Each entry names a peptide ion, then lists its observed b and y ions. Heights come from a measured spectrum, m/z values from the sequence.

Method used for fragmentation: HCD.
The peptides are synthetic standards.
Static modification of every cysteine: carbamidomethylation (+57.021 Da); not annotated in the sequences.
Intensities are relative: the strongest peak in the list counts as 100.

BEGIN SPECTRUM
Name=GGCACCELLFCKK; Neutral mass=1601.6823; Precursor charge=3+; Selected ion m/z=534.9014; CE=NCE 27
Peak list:
115.050 : 8 "b2"
147.113 : 3 "y1"
275.081 : 16 "b3"
275.208 : 2 "y2"
291.657 : 2 "y4++"
346.118 : 3 "b4"
348.199 : 3 "y5++"
404.741 : 2 "y6++"
435.238 : 4 "y3"
469.262 : 1 "y7++"
506.149 : 1 "b5"
549.278 : 10 "y8++"
582.307 : 13 "y4"
629.293 : 45 "y9++"
664.812 : 100 "y10++"
666.179 : 1 "b6"
695.391 : 11 "y5"
744.827 : 37 "y11++"
773.338 : 1 "y12++"
795.222 : 3 "b7"
808.475 : 4 "y6"
908.306 : 1 "b8"
937.518 : 3 "y7"
1097.548 : 4 "y8"
1257.579 : 1 "y9"
END SPECTRUM

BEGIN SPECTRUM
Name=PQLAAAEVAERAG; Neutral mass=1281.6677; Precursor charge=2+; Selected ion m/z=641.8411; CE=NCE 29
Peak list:
147.076 : 1 "y2"
226.119 : 100 "b2"
303.178 : 6 "y3"
339.203 : 47 "b3"
410.240 : 24 "b4"
432.220 : 5 "y4"
481.277 : 12 "b5"
503.257 : 15 "y5"
552.314 : 6 "b6"
568.807 : 6 "b11++"
593.315 : 2 "y12++"
602.326 : 17 "y6"
604.325 : 6 "b12++"
681.357 : 5 "b7"
731.368 : 23 "y7"
780.425 : 3 "b8"
802.405 : 40 "y8"
851.462 : 1 "b9"
873.442 : 51 "y9"
944.480 : 71 "y10"
980.505 : 1 "b10"
1057.564 : 83 "y11"
1185.622 : 8 "y12"
END SPECTRUM

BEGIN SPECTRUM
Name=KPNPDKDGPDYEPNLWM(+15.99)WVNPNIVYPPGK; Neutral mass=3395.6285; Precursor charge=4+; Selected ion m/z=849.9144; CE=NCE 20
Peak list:
301.187 : 9 "y3"
398.240 : 100 "y4"
492.779 : 26 "y9++"
549.801 : 9 "y10++"
561.303 : 19 "y5"
622.960 : 10 "b16+++"
660.372 : 10 "y6"
671.972 : 43 "b17+++"
678.807 : 7 "b12++"
692.375 : 4 "y12++"
733.998 : 8 "b18+++"
765.892 : 10 "y13++"
767.021 : 9 "b19+++"
784.355 : 11 "b14++"
805.035 : 4 "b20+++"
840.897 : 40 "b15++"
875.401 : 7 "b22+++"
913.095 : 21 "b23+++"
915.474 : 3 "y15++"
933.936 : 26 "b16++"
946.118 : 6 "b24+++"
984.551 : 45 "y9"
1000.473 : 3 "b25+++"
1007.454 : 81 "b17++"
1098.594 : 55 "y10"
1100.494 : 23 "b18++"
1150.028 : 20 "b19++"
1197.663 : 10 "y11"
1207.050 : 23 "b20++"
1312.597 : 3 "b22++"
1369.139 : 5 "b23++"
1383.742 : 8 "y12"
1418.674 : 5 "b24++"
1530.777 : 4 "y13"
END SPECTRUM

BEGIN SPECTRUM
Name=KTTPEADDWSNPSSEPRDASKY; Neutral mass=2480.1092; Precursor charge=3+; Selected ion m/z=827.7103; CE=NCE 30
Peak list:
182.081 : 25 "y1"
199.108 : 18 "y3++"
230.150 : 15 "b2"
310.176 : 37 "y2"
331.198 : 35 "b3"
418.717 : 34 "y7++"
618.796 : 100 "y11++"
628.330 : 14 "b6"
675.818 : 19 "y12++"
743.357 : 11 "b7"
812.374 : 18 "y14++"
836.426 : 72 "y7"
858.384 : 42 "b8"
927.400 : 26 "y16++"
1044.463 : 16 "b9"
1052.501 : 37 "y9"
1075.967 : 67 "y19++"
1126.491 : 18 "y20++"
1131.495 : 15 "b10"
1139.533 : 26 "y10"
1177.014 : 24 "y21++"
1236.585 : 75 "y11"
1245.538 : 25 "b11"
END SPECTRUM

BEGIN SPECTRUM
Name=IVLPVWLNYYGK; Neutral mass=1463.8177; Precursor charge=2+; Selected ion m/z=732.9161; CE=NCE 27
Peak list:
147.113 : 1 "y1"
204.134 : 3 "y2"
213.160 : 82 "b2"
326.244 : 14 "b3"
367.198 : 3 "y3"
423.297 : 2 "b4"
472.237 : 1 "y7++"
521.771 : 2 "y8++"
522.365 : 1 "b5"
530.261 : 3 "y4"
570.298 : 65 "y9++"
626.840 : 48 "y10++"
644.304 : 9 "y5"
708.444 : 1 "b6"
757.388 : 11 "y6"
943.467 : 32 "y7"
1042.536 : 10 "y8"
1139.588 : 100 "y9"
1252.672 : 21 "y10"
1351.741 : 2 "y11"
END SPECTRUM

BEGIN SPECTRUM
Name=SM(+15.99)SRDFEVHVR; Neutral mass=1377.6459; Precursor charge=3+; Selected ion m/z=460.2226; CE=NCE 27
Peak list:
175.119 : 15 "y1"
206.127 : 46 "y3++"
235.075 : 7 "b2"
239.608 : 1 "b4++"
255.661 : 53 "y4++"
274.187 : 31 "y2"
297.121 : 4 "b5++"
320.182 : 4 "y5++"
370.655 : 5 "b6++"
393.716 : 28 "y6++"
411.246 : 100 "y3"
435.177 : 19 "b7++"
451.230 : 3 "y7++"
484.711 : 1 "b8++"
510.315 : 57 "y4"
553.240 : 7 "b9++"
572.797 : 88 "y9++"
593.235 : 23 "b5"
639.357 : 14 "y5"
646.314 : 15 "y10++"
740.303 : 13 "b6"
786.426 : 2 "y6"
869.346 : 53 "b7"
901.453 : 1 "y7"
968.414 : 16 "b8"
END SPECTRUM

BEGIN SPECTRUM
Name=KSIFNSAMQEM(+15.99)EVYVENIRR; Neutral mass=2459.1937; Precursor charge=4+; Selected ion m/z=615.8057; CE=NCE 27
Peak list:
175.119 : 39 "y1"
339.184 : 12 "b6++"
374.703 : 7 "b7++"
475.264 : 45 "y7++"
476.287 : 10 "b4"
504.253 : 7 "b9++"
524.799 : 40 "y8++"
527.928 : 8 "y12+++"
571.608 : 17 "y13+++"
589.320 : 81 "y9++"
590.330 : 27 "b5"
662.838 : 90 "y10++"
677.362 : 42 "b6"
687.390 : 30 "y5"
727.359 : 100 "y11++"
748.399 : 88 "b7"
791.388 : 100 "y12++"
856.908 : 63 "y13++"
879.439 : 34 "b8"
1007.498 : 12 "b9"
END SPECTRUM

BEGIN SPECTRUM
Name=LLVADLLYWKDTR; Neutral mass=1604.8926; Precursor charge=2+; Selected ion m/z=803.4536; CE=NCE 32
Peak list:
175.119 : 6 "y1"
227.175 : 87 "b2"
276.167 : 100 "y2"
326.244 : 24 "b3"
391.194 : 12 "y3"
397.281 : 4 "b4"
434.719 : 1 "y6++"
491.261 : 2 "y7++"
512.308 : 23 "b5"
519.289 : 15 "y4"
547.803 : 7 "y8++"
605.317 : 8 "y9++"
625.392 : 15 "b6"
640.835 : 16 "y10++"
690.370 : 32 "y11++"
705.368 : 38 "y5"
738.476 : 5 "b7"
746.912 : 10 "y12++"
868.431 : 74 "y6"
901.539 : 3 "b8"
981.515 : 52 "y7"
1094.599 : 30 "y8"
1209.626 : 35 "y9"
1280.663 : 59 "y10"
1330.741 : 12 "b11"
1379.732 : 33 "y11"
1492.816 : 2 "y12"
END SPECTRUM

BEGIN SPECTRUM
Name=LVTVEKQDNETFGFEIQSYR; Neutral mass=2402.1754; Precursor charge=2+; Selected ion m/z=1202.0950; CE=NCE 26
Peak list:
175.119 : 42 "y1"
425.214 : 38 "y3"
542.318 : 33 "b5"
553.273 : 51 "y4"
666.357 : 45 "y5"
795.400 : 93 "y6"
798.472 : 35 "b7"
913.499 : 40 "b8"
931.439 : 96 "y15++"
1096.019 : 100 "y18++"
1146.558 : 99 "y9"
1247.605 : 43 "y10"
1490.691 : 51 "y12"
END SPECTRUM

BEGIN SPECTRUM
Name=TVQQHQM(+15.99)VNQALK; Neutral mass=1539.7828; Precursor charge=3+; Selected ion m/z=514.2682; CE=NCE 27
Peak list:
147.113 : 6 "y1"
201.123 : 33 "b2"
260.197 : 4 "y2"
297.653 : 1 "b5++"
329.182 : 3 "b3"
331.234 : 3 "y3"
361.683 : 1 "b6++"
410.223 : 1 "y7++"
435.200 : 2 "b7++"
457.241 : 1 "b4"
459.293 : 2 "y4"
474.253 : 2 "y8++"
484.735 : 1 "b8++"
541.756 : 2 "b9++"
542.782 : 21 "y9++"
573.336 : 8 "y5"
594.299 : 1 "b5"
605.785 : 2 "b10++"
606.811 : 12 "y10++"
641.304 : 2 "b11++"
670.841 : 100 "y11++"
672.404 : 5 "y6"
720.375 : 17 "y12++"
722.358 : 1 "b6"
819.439 : 4 "y7"
869.393 : 1 "b7"
947.498 : 4 "y8"
1082.505 : 1 "b9"
1084.557 : 3 "y9"
END SPECTRUM

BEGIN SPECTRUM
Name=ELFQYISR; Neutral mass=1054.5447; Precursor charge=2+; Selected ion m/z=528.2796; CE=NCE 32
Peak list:
175.119 : 11 "y1"
243.134 : 25 "b2"
262.151 : 33 "y2"
333.682 : 2 "y5++"
375.235 : 33 "y3"
407.216 : 6 "y6++"
518.261 : 1 "b4"
538.298 : 100 "y4"
666.357 : 66 "y5"
681.324 : 1 "b5"
813.425 : 77 "y6"
926.509 : 3 "y7"
END SPECTRUM

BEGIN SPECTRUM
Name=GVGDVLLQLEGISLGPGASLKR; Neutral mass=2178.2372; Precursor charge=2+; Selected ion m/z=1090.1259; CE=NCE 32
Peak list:
157.097 : 7 "b2"
175.119 : 37 "y1"
214.119 : 3 "b3"
303.214 : 12 "y2"
329.146 : 37 "b4"
416.298 : 5 "y3"
428.214 : 27 "b5"
503.330 : 13 "y4"
541.298 : 32 "b6"
574.367 : 5 "y5"
578.346 : 2 "y12++"
631.389 : 3 "y6"
642.867 : 2 "y13++"
654.382 : 32 "b7"
728.441 : 37 "y7"
763.438 : 8 "y15++"
782.441 : 18 "b8"
785.463 : 81 "y8"
819.981 : 15 "y16++"
876.523 : 13 "y17++"
895.525 : 13 "b9"
898.547 : 25 "y9"
926.057 : 12 "y18++"
983.570 : 2 "y19++"
985.579 : 100 "y10"
1012.081 : 8 "y20++"
1024.567 : 9 "b10"
1098.663 : 17 "y11"
1155.684 : 87 "y12"
1194.673 : 8 "b12"
1284.727 : 80 "y13"
1397.811 : 70 "y14"
1525.870 : 58 "y15"
1638.954 : 36 "y16"
1752.038 : 12 "y17"
END SPECTRUM

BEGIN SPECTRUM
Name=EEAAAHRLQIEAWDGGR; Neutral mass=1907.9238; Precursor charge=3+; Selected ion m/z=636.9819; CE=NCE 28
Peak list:
175.119 : 3 "y1"
259.092 : 24 "b2"
289.162 : 42 "y3"
295.638 : 3 "y5++"
330.130 : 14 "b3"
401.167 : 6 "b4"
404.189 : 12 "y4"
439.728 : 3 "b8++"
472.204 : 3 "b5"
503.757 : 13 "b9++"
560.299 : 10 "b10++"
590.268 : 16 "y5"
609.263 : 3 "b6"
624.820 : 13 "b11++"
650.841 : 29 "y11++"
660.339 : 11 "b12++"
661.305 : 28 "y6"
719.371 : 73 "y12++"
753.378 : 1 "b13++"
754.889 : 80 "y13++"
790.408 : 63 "y14++"
810.892 : 10 "b14++"
825.927 : 100 "y15++"
839.403 : 1 "b15++"
867.913 : 1 "b16++"
878.448 : 1 "b8"
890.448 : 8 "y16++"
903.432 : 13 "y8"
1006.506 : 3 "b9"
1031.490 : 3 "y9"
1119.591 : 1 "b10"
1144.575 : 3 "y10"
END SPECTRUM